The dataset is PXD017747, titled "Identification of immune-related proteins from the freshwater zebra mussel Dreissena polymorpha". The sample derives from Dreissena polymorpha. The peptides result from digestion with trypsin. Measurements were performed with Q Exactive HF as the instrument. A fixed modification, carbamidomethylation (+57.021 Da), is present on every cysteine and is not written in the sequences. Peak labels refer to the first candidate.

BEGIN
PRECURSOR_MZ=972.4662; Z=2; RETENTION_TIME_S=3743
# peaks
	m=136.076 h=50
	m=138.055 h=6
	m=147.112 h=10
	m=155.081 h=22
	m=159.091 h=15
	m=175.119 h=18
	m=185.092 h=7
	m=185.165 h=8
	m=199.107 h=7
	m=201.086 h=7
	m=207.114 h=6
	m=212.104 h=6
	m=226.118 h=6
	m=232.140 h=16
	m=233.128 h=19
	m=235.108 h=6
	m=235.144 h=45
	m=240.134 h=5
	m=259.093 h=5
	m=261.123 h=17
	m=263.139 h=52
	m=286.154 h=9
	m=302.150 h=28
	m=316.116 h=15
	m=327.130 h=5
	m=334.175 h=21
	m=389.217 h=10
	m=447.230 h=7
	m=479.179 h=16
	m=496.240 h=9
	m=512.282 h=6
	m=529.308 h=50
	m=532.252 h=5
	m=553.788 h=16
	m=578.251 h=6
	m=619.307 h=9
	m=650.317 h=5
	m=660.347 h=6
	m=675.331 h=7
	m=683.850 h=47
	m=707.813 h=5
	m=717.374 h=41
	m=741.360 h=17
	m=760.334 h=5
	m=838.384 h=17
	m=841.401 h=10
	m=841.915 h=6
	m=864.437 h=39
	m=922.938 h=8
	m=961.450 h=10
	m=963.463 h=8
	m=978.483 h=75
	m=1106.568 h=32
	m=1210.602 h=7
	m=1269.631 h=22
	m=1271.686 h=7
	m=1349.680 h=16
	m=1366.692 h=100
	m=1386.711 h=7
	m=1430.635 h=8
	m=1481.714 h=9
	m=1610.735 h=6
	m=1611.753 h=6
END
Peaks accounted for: 175.12 = y(1) +R, 232.14 = y(2) +G, 529.31 = y(5) +PSI, 660.35 = y(6) +M, 717.37 = y(7) +G, 864.44 = y(8) +F, 978.48 = y(9) +N, 1106.57 = y(10) +K, 553.79 = y(10)²⁺, 1269.63 = y(11) +Y, 1366.69 = y(12) +P, 683.85 = y(12)²⁺, 1481.71 = y(13) +D, 741.36 = y(13)²⁺, 841.40 = y(15)²⁺ +AE, 922.94 = y(16)²⁺ +Y, 263.14 = b(2) +VY, 334.18 = b(3) +A, 578.25 = b(5) +ED, 512.28 = y(5)-NH3, 961.45 = y(9)-NH3, 1349.68 = y(12)-NH3, 675.33 = y(12)-NH3²⁺, 235.14 = a(2), 963.46 = prec-H2O²⁺, 185.09 = int PS, 201.09 = int AE, 207.11 = int YA-CO, 233.13 = int PY-CO, 235.11 = int YA, 261.12 = int PY, 316.12 = int AED, 389.22 = int PYK, 479.18 = int YAED, 136.08 = immonium Y
Possible identities:
1. VYAEDPYKNFGMPSIGR 99%
Elemental formula: C88H130N22O26S; Precursor error: -3.5 ppm; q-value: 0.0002; Taxon: Dreissena polymorpha